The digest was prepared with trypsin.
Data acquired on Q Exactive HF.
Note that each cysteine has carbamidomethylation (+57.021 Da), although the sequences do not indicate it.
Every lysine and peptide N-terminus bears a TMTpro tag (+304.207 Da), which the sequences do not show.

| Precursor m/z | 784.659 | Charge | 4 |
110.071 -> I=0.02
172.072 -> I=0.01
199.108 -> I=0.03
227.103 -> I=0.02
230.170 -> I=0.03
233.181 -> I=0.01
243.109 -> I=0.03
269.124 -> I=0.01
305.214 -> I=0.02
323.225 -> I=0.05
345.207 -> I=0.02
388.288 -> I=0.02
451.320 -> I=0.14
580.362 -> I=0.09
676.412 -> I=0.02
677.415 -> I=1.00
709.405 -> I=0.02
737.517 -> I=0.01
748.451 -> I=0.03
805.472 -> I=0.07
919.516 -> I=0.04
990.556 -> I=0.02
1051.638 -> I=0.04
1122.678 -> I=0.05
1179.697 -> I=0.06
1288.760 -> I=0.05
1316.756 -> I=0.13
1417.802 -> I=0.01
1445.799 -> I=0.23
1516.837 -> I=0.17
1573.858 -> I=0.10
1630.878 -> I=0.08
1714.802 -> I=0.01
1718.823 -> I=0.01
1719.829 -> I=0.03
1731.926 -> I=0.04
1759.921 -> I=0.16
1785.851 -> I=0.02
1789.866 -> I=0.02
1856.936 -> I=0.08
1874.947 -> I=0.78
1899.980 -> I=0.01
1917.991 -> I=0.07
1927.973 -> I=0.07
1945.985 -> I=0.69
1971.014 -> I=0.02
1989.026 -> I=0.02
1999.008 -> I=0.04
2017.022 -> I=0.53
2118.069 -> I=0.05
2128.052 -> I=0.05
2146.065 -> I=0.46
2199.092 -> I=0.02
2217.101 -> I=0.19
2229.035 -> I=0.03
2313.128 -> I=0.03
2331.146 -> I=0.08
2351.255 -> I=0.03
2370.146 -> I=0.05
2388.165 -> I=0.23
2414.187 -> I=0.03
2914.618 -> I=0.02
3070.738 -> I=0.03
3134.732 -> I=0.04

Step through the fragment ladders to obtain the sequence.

Precursor neutral mass is 3134.607 Da (m/z 784.659, charge state 4+).

From a start of water plus a proton (19.018), the y ions read from the C-terminal end:
y1 451.320: +432.302 = K(+304.21)
y2 580.362: +129.042 = E
y3 677.415: +97.053 = P
y4 748.451: +71.036 = A
y5 805.472: +57.021 = G
y6 919.516: +114.044 = N
y7 990.556: +71.040 = A
From the end of the y ladder to the whole peptide (MH+): 2145.06 = an unread stretch

Start at 1.007 (a proton) and follow the b series from the N-terminus:
b1 737.517: +736.510 = K(+304.21) with the terminal +304.21
b? 1051.638: +314.121 = tentatively Q + W, order unknown
b? 1122.678: +71.040 = A
b? 1179.697: +57.019 = G
b? 1316.756: +137.059 = H
b? 1445.799: +129.043 = E
b? 1516.837: +71.038 = A
b? 1573.858: +57.021 = G
b? 1630.878: +57.020 = G
b? 1759.921: +129.043 = E
b? 1874.947: +115.026 = D
b? 1945.985: +71.038 = A
b? 2017.022: +71.037 = A
b? 2146.065: +129.043 = E
b? 2217.101: +71.036 = A
b? 2331.146: +114.045 = N
b? 2388.165: +57.019 = G

So far the sequence reads K{314.121}AGHEAGGEDAAEANGAPEK, with masses in place of the unread parts.

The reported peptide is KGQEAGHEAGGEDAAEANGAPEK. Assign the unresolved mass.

314.121 = GQE (calculated 314.123)
Total: 3134.605 Da calculated, 3134.607 Da from the precursor.

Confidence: very strong, 99%
Peaks accounted for:
  451.320 y1
  580.362 y2
  677.415 y3
  748.451 y4
  805.472 y5
  919.516 y6
  990.556 y7
  737.517 b1
  1051.638 b4
  1122.678 b5
  1179.697 b6
  1316.756 b7
  1445.799 b8
  1516.837 b9
  1573.858 b10
  1630.878 b11
  1759.921 b12
  1874.947 b13
  1945.985 b14
  2017.022 b15
  2146.065 b16
  2217.101 b17
  2331.146 b18
  2388.165 b19
  1856.936 b13-H2O
  1927.973 b14-H2O
  1999.008 b15-H2O
  2128.052 b16-H2O
  2199.092 b17-H2O
  2313.128 b18-H2O
  2370.146 b19-H2O
  1288.760 a7
  1417.802 a8
  1731.926 a12
  1917.991 a14
  1989.026 a15
  2118.069 a16
  172.072 int NG
  199.108 int PE-CO
  227.103 int PE
  243.109 int ANG
  110.071 imm. H
  305.214 whole tag